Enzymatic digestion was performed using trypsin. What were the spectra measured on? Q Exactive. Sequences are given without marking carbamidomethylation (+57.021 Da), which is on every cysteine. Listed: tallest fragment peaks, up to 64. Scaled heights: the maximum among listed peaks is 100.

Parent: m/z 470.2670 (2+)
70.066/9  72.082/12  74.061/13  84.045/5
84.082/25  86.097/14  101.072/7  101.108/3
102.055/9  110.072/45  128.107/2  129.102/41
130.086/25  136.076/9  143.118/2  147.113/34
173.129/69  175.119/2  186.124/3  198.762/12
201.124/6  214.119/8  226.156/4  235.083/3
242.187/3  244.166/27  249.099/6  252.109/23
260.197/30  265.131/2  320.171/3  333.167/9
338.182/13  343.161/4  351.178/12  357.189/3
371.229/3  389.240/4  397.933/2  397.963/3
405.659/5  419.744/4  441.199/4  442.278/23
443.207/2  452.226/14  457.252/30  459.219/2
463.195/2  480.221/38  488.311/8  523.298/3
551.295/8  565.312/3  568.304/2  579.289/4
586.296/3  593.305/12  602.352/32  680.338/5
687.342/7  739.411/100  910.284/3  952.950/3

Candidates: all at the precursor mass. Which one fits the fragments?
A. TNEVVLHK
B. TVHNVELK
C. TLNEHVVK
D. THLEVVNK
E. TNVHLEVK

Pick B, TVHNVELK. The counts of b and y ions that match are 2 for A, 12 for B, 2 for C, 2 for D and 5 for E.

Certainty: 0.99
Annotated peaks:
y6 739.411
a2 173.129
Imm-H 110.072
y1-H2O 129.102
HNVE internal 480.221
y1 147.113
y5 602.352
y2 260.197
Imm-K-NH3 84.082
y1-NH3 130.086
HN internal 252.109
Imm-L/I 86.097
b4 452.226
b3 338.182
a1 74.061
VHN internal 351.178
Imm-V 72.082
Imm-E 102.055
b5 551.295
NV internal 214.119
y4 488.311
b2 201.124
b6 680.338
Imm-E-H2O 84.045
NVE internal 343.161
y3 389.240
y7²⁺ 419.744
b3-H2O 320.171
a5 523.298
Imm-K 101.108
y3-H2O 371.229
y2-H2O 242.187
NV-CO internal 186.124